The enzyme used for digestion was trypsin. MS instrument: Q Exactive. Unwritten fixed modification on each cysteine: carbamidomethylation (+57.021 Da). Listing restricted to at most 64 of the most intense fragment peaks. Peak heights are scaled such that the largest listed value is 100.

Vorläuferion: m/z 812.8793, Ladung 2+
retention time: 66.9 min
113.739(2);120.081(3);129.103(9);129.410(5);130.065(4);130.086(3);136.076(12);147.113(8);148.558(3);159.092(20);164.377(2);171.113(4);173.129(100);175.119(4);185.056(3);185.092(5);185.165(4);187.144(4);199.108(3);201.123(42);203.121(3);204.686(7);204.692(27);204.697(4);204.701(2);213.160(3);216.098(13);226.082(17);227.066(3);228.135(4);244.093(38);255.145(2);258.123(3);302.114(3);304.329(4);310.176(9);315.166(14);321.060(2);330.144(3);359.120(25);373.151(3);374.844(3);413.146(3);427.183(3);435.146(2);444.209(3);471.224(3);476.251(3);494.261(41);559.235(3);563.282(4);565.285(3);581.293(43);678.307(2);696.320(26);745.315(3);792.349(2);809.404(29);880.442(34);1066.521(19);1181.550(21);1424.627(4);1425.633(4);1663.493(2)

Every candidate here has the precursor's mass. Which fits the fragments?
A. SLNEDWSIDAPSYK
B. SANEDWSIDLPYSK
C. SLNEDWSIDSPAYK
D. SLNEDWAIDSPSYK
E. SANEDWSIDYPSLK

D, that is, SLNEDWAIDSPSYK. Looking at matched b and y ions, we get 12 for A, 2 for B, 11 for C, 15 for D and 1 for E.

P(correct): 99%
Fragment matches:
y1-18: 129.10
y1-17: 130.09
imm Y: 136.08
y1: 147.11
imm W: 159.09
a2: 173.13
int SP: 185.09
b2: 201.12
int NE-28: 216.10
int NE-18: 226.08
int LN: 228.14
int NE: 244.09
int WA: 258.12
int DW: 302.11
y2: 310.18
b3: 315.17
int NED: 359.12
int DWA: 373.15
b4-17: 427.18
b4: 444.21
y4-18: 476.25
y4: 494.26
b5: 559.24
y5-18: 563.28
y5: 581.29
y6-18: 678.31
y6: 696.32
b6: 745.32
y7: 809.40
y8: 880.44
y9: 1066.52
y10: 1181.55
y12: 1424.63
y12 isotope: 1425.63